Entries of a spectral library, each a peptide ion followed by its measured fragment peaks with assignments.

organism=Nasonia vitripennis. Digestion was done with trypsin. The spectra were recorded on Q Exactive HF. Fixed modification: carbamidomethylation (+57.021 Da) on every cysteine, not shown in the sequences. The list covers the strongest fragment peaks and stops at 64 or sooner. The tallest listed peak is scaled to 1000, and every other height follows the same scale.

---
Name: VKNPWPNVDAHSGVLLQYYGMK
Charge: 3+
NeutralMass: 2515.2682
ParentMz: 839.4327
MZ: [1893.913, 1891.957, 1581.780, 1466.736, 1409.672, 1395.709, 1305.594, 1258.646, 1234.547, 1223.623, 1171.615, 1145.557, 1145.070, 1136.551, 1131.075, 1124.548, 1103.577, 1088.537, 1088.039, 1079.528, 1071.492, 1066.559, 1050.531, 1039.508, 1031.013, 1025.472, 1015.529, 981.440, 961.497, 958.400, 946.473, 937.471, 924.897, 902.446, 896.427, 877.409, 868.354, 827.386, 807.410, 789.359, 764.034, 737.355, 711.347, 689.416, 661.300, 634.291, 554.272, 498.237, 426.196, 398.182, 342.213, 335.175, 284.139, 271.140, 256.144, 244.166, 228.170, 226.118, 212.103, 208.108, 201.123, 183.149, 175.119, 173.128]
rel_int: [89, 157, 122, 128, 106, 155, 109, 331, 145, 164, 238, 305, 170, 100, 129, 440, 80, 676, 451, 113, 131, 99, 79, 173, 79, 250, 206, 109, 159, 135, 1000, 154, 155, 207, 169, 84, 89, 80, 93, 197, 103, 80, 160, 85, 162, 100, 94, 153, 126, 236, 618, 158, 198, 318, 107, 80, 515, 99, 135, 105, 122, 79, 169, 124]
ion: [null, "y17+", "y14+", "y13+", null, "y12+", null, "b11+", null, null, "y10+", null, "y20++", "y20-NH3++", null, null, "b10-H2O+", "y19++ 13C", "y19++", "y19-NH3++", null, null, "b9+", "y18++", null, null, "y8+", null, null, null, "y17++", "y17-H2O++", null, "y7+", null, null, null, null, null, "y6+", null, null, null, null, "y5+", "internal PNVDAH", null, "y4+", "internal PNVD", "internal NPW", "b3+", "y3+", "internal PW", null, "internal PW-CO", null, "b2+", null, "internal NP", null, null, null, null, null]
Confidence: confident, 99%

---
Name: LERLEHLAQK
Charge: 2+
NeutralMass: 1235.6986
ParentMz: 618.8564
MZ: [1090.614, 962.541, 934.561, 904.452, 891.504, 889.428, 863.504, 778.422, 776.352, 726.413, 722.342, 702.851, 670.851, 641.360, 623.275, 613.329, 610.336, 609.841, 609.724, 601.218, 600.718, 561.223, 554.800, 554.682, 552.218, 545.796, 545.680, 531.809, 518.269, 514.263, 510.191, 502.166, 490.286, 482.270, 482.193, 481.774, 460.749, 459.293, 446.254, 432.248, 415.193, 389.712, 375.714, 348.119, 346.208, 303.213, 288.201, 275.171, 258.143, 257.160, 240.133, 239.150, 234.144, 201.087, 175.118, 173.092, 161.091, 147.112, 136.075, 130.086, 129.102, 110.071, 101.071, 86.097]
rel_int: [141, 545, 134, 102, 350, 98, 190, 356, 137, 222, 144, 135, 143, 218, 200, 295, 376, 181, 657, 161, 142, 299, 115, 416, 183, 432, 127, 97, 112, 263, 164, 99, 182, 233, 147, 432, 95, 134, 356, 198, 119, 292, 101, 141, 322, 155, 113, 249, 353, 267, 146, 91, 98, 176, 184, 204, 99, 485, 383, 241, 1000, 172, 140, 227]
ion: [null, "b8+", null, null, "b7+", null, "a7+", "b6+", null, null, null, null, null, "b5+", null, null, "parent-NH3++", null, null, null, null, null, null, null, null, null, null, null, null, null, null, null, null, null, null, "b8++", null, "y4+", "b7++", null, null, "b6++", null, null, "y3+", null, null, "y2+", "y2-NH3+", "y2-H2O+", null, null, null, null, null, null, null, "y1+", null, "y1-NH3+", "y1-H2O+", "Imm-H", "Imm-Q", "Imm-L/I"]
Confidence: confident, 99%

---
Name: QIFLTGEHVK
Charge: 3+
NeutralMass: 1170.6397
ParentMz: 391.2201
MZ: [783.441, 670.350, 652.335, 569.303, 524.245, 522.260, 512.284, 496.248, 485.288, 484.292, 458.259, 456.295, 440.259, 425.175, 423.197, 395.200, 385.216, 383.242, 379.213, 375.224, 371.206, 346.159, 335.679, 326.673, 324.129, 302.504, 285.154, 262.138, 261.159, 261.127, 258.122, 246.181, 242.150, 237.134, 233.164, 230.128, 225.122, 224.139, 215.138, 214.155, 201.122, 197.128, 196.144, 192.123, 187.143, 187.086, 175.118, 169.133, 159.076, 149.023, 147.112, 136.075, 132.080, 130.086, 129.102, 129.066, 120.081, 110.071, 102.055, 101.071, 99.056, 86.097, 84.081, 84.045]
rel_int: [88, 541, 48, 393, 124, 115, 64, 43, 48, 122, 80, 56, 42, 88, 87, 40, 41, 127, 32, 41, 339, 34, 162, 68, 153, 27, 51, 38, 105, 25, 36, 75, 49, 82, 394, 98, 34, 154, 59, 155, 43, 488, 178, 34, 59, 95, 45, 43, 32, 107, 235, 51, 53, 117, 165, 129, 1000, 162, 41, 52, 67, 718, 127, 118]
ion: ["y7+", "y6+", "y6-H2O+", "y5+", null, null, "y4+", null, null, "b4-H2O+", null, null, null, "internal TGEH", "internal GEHV", null, "parent-H2O+++", "y3+", null, null, "b3-H2O+", null, "y6++", "y6-H2O++", "internal GEH", null, "y5++", null, "internal IF", null, null, "y2+", "b2+", "internal HV", "internal IF-CO", null, "b2-NH3+", "b2-H2O+", "internal LT", "a2+", null, "internal LT-H2O", null, "y3++", "internal LT-CO", null, null, null, "internal TG", null, "y1+", null, null, "y1-NH3+", "y1-H2O+", null, "Imm-F", "Imm-H", "Imm-E", "a1+", null, "Imm-L/I", "Imm-K-NH3", "Imm-E-H2O"]
Confidence: confident, 99%

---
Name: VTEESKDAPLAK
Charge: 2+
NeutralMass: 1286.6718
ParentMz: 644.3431
MZ: [1087.574, 1049.464, 985.456, 958.522, 936.366, 872.380, 829.478, 742.443, 635.336, 614.347, 613.271, 612.285, 600.350, 594.811, 593.758, 562.265, 544.286, 535.278, 505.714, 499.327, 428.287, 360.142, 352.198, 312.160, 255.146, 239.113, 222.087, 218.150, 204.076, 201.123, 195.088, 183.113, 173.128, 172.124, 167.094, 147.113, 130.086, 129.102, 128.107, 127.811, 110.071]
rel_int: [223, 291, 356, 99, 331, 244, 246, 63, 54, 88, 53, 309, 178, 353, 76, 71, 183, 71, 92, 190, 170, 60, 319, 221, 81, 1000, 155, 276, 65, 239, 192, 106, 217, 52, 80, 393, 202, 341, 49, 55, 183]
ion: ["y10+", null, null, "y9+", null, null, "y8+", "y7+", "parent-H2O++", "y6+", null, null, null, "y11++", null, null, "y10++", "y10-H2O++", null, "y5+", "y4+", "internal TEE", null, "b3-H2O+", null, null, null, "y2+", null, "b2+", null, "b2-H2O+", "a2+", null, null, "y1+", "y1-NH3+", "y1-H2O+", null, null, null]
Confidence: confident, 99%

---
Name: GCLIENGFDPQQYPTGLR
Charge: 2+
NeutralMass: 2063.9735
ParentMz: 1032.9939
MZ: [1736.826, 1734.859, 1621.756, 1605.731, 1604.747, 1603.743, 1522.665, 1505.624, 1492.714, 1475.690, 1378.673, 1321.652, 1174.583, 1157.550, 1059.555, 1042.524, 1006.432, 989.398, 962.507, 874.374, 834.444, 817.422, 761.295, 745.329, 744.335, 727.308, 706.387, 687.307, 676.293, 670.281, 642.280, 614.230, 573.267, 563.211, 557.199, 555.259, 543.323, 530.285, 517.239, 460.183, 446.275, 444.226, 442.175, 434.165, 416.232, 415.165, 387.205, 369.173, 354.176, 347.101, 345.223, 331.142, 329.089, 288.203, 274.121, 243.134, 240.133, 227.174, 226.119, 218.059, 201.032, 199.180, 190.064, 175.119]
rel_int: [22, 55, 230, 33, 54, 40, 20, 15, 209, 36, 198, 79, 209, 15, 1000, 44, 30, 21, 19, 25, 84, 21, 16, 13, 23, 48, 242, 18, 17, 43, 19, 17, 33, 23, 20, 14, 522, 19, 18, 46, 21, 68, 15, 19, 44, 16, 13, 20, 36, 29, 56, 396, 16, 15, 19, 13, 174, 25, 14, 259, 23, 23, 13, 59]
ion: [null, null, "y14+", null, "y14-H2O+ 13C", "y14-H2O+", "b13+", "b13-NH3+", "y13+", "y13-NH3+", "y12+", "y11+", "y10+", "y10-NH3+", "y9+", "y9-NH3+", "b9+", "b9-NH3+", "y8+", "b8-NH3+", "y7+", "y7-NH3+", null, null, "b7+", "b7-NH3+", "y6+", "b6+", null, "b6-NH3+", null, null, "b5+", null, null, "b5-H2O+", "y5+", "y9++", "internal PQQY", null, "y4+", "b4+", null, "internal NGFD", "a4+", null, "internal CLI", null, "internal PQQ", null, "y3+", "b3+", null, "y2+", "internal CL", "internal IE", null, "internal LI", "internal PQ", "b2+", null, "internal LI-CO", "a2+", "y1+"]
Confidence: confident, 99%

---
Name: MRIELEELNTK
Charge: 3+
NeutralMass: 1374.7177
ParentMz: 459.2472
MZ: [937.471, 901.438, 772.402, 733.372, 715.360, 703.375, 698.345, 697.352, 674.387, 657.426, 643.359, 625.345, 615.375, 613.297, 604.330, 586.316, 561.301, 532.273, 530.275, 503.275, 502.279, 498.266, 475.287, 469.240, 427.277, 401.234, 391.190, 363.203, 362.204, 352.193, 345.177, 325.185, 308.186, 299.179, 299.138, 288.148, 271.122, 265.640, 251.643, 248.160, 243.133, 241.081, 233.131, 230.149, 228.134, 225.122, 216.097, 215.139, 212.103, 197.128, 187.108, 183.148, 175.118, 169.133, 147.113, 143.118, 136.076, 130.086, 130.050, 129.102, 120.081, 110.071, 104.053, 102.055]
rel_int: [44, 70, 168, 220, 209, 80, 45, 72, 142, 73, 418, 48, 85, 102, 472, 138, 187, 50, 1000, 49, 148, 50, 303, 134, 51, 94, 74, 49, 292, 86, 121, 68, 72, 86, 47, 143, 123, 91, 76, 207, 159, 50, 80, 55, 77, 66, 58, 178, 56, 152, 130, 48, 97, 49, 203, 45, 177, 80, 87, 231, 118, 104, 103, 448]
ion: [null, "b7+", "b6+", "y6+", "y6-H2O+", null, null, null, null, null, "b5+", "b5-H2O+", null, null, "y5+", "y5-H2O+", null, null, "b4+", null, "a4+", null, "y4+", null, null, "b3+", null, null, "y3+", null, "y3-NH3+", null, null, null, null, "b2+", "b2-NH3+", "b4++", null, "y2+", "internal IE", null, null, "y2-H2O+", "internal LN", "internal IE-H2O", "internal NT", "internal IE-CO", null, null, null, null, null, null, "y1+", null, null, "y1-NH3+", null, "y1-H2O+", null, null, "Imm-M", "Imm-E"]
Confidence: confident, 99%